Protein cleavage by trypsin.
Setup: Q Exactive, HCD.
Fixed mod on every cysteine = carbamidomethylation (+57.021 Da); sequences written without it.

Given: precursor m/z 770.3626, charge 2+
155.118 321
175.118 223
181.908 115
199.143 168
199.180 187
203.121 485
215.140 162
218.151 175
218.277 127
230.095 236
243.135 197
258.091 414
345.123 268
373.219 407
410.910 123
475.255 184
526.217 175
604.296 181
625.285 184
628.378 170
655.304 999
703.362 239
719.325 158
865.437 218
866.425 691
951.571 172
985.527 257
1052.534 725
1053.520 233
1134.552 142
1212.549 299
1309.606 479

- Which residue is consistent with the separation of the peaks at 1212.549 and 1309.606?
  The distance between the peaks is 97.057, which fits the residue mass of proline (P), 97.053.

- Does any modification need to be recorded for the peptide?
  Negative.

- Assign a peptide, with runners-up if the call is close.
  VMPCSVYVEGEAAK, probability 0.99

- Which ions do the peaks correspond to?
  203.12,a2
218.15,y2
230.10,int. PC-CO
258.09,int. PC
345.12,int. PCS
475.26,y5
604.30,y6
655.30,y12²⁺
703.36,y7
866.43,y8
1052.53,y10
1212.55,y11
1309.61,y12